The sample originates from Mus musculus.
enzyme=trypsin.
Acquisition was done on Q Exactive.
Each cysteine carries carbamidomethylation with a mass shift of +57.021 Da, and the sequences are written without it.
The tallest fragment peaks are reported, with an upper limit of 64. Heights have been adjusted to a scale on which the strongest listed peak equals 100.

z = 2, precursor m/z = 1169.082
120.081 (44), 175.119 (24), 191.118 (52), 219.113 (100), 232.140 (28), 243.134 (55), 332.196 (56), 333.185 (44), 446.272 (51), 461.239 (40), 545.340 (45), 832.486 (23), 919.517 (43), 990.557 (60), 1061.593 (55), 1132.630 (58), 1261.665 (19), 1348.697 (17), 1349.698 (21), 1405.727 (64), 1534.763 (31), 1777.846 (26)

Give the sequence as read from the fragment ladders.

Converting the precursor at m/z 1169.082 (2+) to neutral mass gives 2336.149 Da.

y-ion series, C-terminus onward, starting at 19.018 (water plus a proton):
y1 175.119: +156.101 = R
y2 232.140: +57.021 = G
y3 333.185: +101.045 = T
y4 446.272: +113.087 = L/I
y5 545.340: +99.068 = V
y(n) 832.486: +287.146 = possibly M + R, or T + W
y(n) 919.517: +87.031 = S
y(n) 990.557: +71.040 = A
y(n) 1061.593: +71.036 = A
y(n) 1132.630: +71.037 = A
y(n) 1261.665: +129.035 = E
y(n) 1348.697: +87.032 = S
y(n) 1405.727: +57.030 = G
y(n) 1534.763: +129.036 = E
y(n) 1777.846: +243.083 = possibly D + Q, or E + N, or G + W
From the last y ion up to MH+: 559.31 = a gap, not read here

b series | from N-terminus | start H+ (1.007):
b2 219.113: +218.106 = possibly A + F
b3 332.196: +113.083 = L/I
b4 461.239: +129.043 = E

Across the two ladders, b 461.239 to the complement of y 1777.846: 99.08 = V

What the steps support is <gap 218.106>LEV<gap 243.083>EGSEAAAS<gap 287.146>VLTGR; they leave the rest open. Leu and Ile weigh the same, so both are written L.

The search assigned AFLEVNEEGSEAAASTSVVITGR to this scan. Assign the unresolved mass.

AF weighs 218.106, for the gap of 218.106.
NE weighs 243.086, for the gap of 243.083.
TSV weighs 287.148, for the gap of 287.146.
The peptide's calculated mass is 2336.150 Da.

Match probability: 99%
Peak identities: {"120.081": "immonium F", "175.119": "y1", "191.118": "a2", "219.113": "b2", "232.140": "y2", "243.134": "int. LE", "332.196": "b3", "333.185": "y3", "446.272": "y4", "461.239": "b4", "545.340": "y5", "832.486": "y8", "919.517": "y9", "990.557": "y10", "1061.593": "y11", "1132.630": "y12", "1261.665": "y13", "1348.697": "y14", "1349.698": "y14 iso1", "1405.727": "y15", "1534.763": "y16", "1777.846": "y18"}